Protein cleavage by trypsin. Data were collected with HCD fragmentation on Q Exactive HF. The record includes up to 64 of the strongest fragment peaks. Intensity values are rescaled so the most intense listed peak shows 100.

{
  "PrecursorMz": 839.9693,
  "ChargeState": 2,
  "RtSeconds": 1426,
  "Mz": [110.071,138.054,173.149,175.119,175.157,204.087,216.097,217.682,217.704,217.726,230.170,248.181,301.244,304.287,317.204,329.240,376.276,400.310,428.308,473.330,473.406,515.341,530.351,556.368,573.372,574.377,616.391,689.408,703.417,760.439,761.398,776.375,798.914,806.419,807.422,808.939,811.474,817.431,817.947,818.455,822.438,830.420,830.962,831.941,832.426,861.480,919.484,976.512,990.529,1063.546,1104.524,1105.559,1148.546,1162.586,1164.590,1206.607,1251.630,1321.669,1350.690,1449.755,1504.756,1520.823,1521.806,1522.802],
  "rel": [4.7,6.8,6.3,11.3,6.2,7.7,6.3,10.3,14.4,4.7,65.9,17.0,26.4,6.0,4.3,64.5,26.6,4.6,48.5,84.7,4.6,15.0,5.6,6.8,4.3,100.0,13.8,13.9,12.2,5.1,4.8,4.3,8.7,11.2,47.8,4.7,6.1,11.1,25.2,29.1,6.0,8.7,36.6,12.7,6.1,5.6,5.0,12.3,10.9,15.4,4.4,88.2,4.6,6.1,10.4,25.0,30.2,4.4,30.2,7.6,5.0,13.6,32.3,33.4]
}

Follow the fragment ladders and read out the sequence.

The precursor appears at m/z 839.9693 with charge 2+; its neutral mass is 1677.924 Da.

y-ion ladder, read starting at the C-terminus, from H2O plus a proton (19.018):
y1 376.276: +357.258 = K(+229.16)
y2 473.330: +97.054 = P
y3 574.377: +101.047 = T
y4 689.408: +115.031 = D
y5 818.455: +129.047 = E
y6 919.484: +101.029 = T
y7 976.512: +57.028 = G
y8 1063.546: +87.034 = S
y9 1164.590: +101.044 = T
y10 1251.630: +87.040 = S
y11 1350.690: +99.060 = V
The whole peptide (MH+) lies 328.24 above the last y ion, matching V with the terminal +229.16

b ions: N-terminus first, starting mass one proton (1.007):
b1 329.240: +328.233 = V with the terminal +229.16
b2 428.308: +99.068 = V
b3 515.341: +87.033 = S
b4 616.391: +101.050 = T
b5 703.417: +87.026 = S
b6 760.439: +57.022 = G
b7 861.480: +101.041 = T
b8 990.529: +129.049 = E
b9 1105.559: +115.030 = D
b10 1206.607: +101.048 = T
Gap from the last b ion to MH+ - H2O: 454.31 = possibly K(+229.16) + P (order not shown)

Peptide match (+229.16)-VVSTSGTEDTPK(+229.16); calc. mass 1677.919 Da.

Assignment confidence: 99%
Marked peaks:
ion	m/z
y1	376.28
y2	473.33
y3	574.38
y4	689.41
y5	818.46
y6	919.48
y7	976.51
y8	1063.55
y9	1164.59
y10	1251.63
y11	1350.69
b1	329.24
b2	428.31
b3	515.34
b4	616.39
b5	703.42
b6	760.44
b7	861.48
b8	990.53
b9	1105.56
b10	1206.61
y3-H2O	556.37
a1	301.24
a2	400.31
p-H2O++	830.96
tag ion	230.17